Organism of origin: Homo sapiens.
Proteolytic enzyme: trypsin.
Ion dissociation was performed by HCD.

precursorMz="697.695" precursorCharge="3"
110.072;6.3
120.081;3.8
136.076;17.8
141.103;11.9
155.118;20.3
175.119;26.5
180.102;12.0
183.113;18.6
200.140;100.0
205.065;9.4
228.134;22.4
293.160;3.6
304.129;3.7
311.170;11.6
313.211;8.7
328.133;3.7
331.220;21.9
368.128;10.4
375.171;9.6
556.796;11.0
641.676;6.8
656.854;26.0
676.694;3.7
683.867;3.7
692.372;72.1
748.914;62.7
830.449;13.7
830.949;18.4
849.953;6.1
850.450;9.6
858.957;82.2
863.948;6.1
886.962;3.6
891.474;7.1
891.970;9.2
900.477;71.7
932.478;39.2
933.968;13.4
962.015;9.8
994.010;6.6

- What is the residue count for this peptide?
  Residue count: 18.

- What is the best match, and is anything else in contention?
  {"NIM[+15.9949]GYIASLHELATTERR": "almost certain"}

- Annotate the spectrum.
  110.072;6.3 imm(H)
120.081;3.8 ?
136.076;17.8 imm(Y)
141.103;11.9 ?
155.118;20.3 ?
175.119;26.5 y1
180.102;12.0 ?
183.113;18.6 ?
200.140;100.0 a2
205.065;9.4 int. M[+15.9949]G
228.134;22.4 b2
293.160;3.6 ?
304.129;3.7 ?
311.170;11.6 b3-CH4SO
313.211;8.7 y2-H2O
328.133;3.7 ?
331.220;21.9 y2
368.128;10.4 int. M[+15.9949]GY
375.171;9.6 b3
556.796;11.0 y9++
641.676;6.8 ?
656.854;26.0 y11++
676.694;3.7 ?
683.867;3.7 ?
692.372;72.1 y12++
748.914;62.7 y13++
830.449;13.7 y14++
830.949;18.4 y14++ isotope
849.953;6.1 y15-H2O++
850.450;9.6 y15-NH3++
858.957;82.2 y15++
863.948;6.1 ?
886.962;3.6 ?
891.474;7.1 ?
891.970;9.2 ?
900.477;71.7 y16-CH4SO++
932.478;39.2 y16++
933.968;13.4 ?
962.015;9.8 ?
994.010;6.6 ?

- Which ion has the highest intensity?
  The peak at m/z 200.140 is the ion a2, which here means the first 2 residues (NI), charge 1+, minus CO.

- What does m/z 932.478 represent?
  m/z 932.478 is y16++: the last 16 residues (MGYIASLHELATTERR), charge 2+.

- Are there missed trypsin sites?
  missed=1; after R17.

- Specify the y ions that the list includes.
  y1, y2, y9, y11, y12, y13, y14, y15 and y16.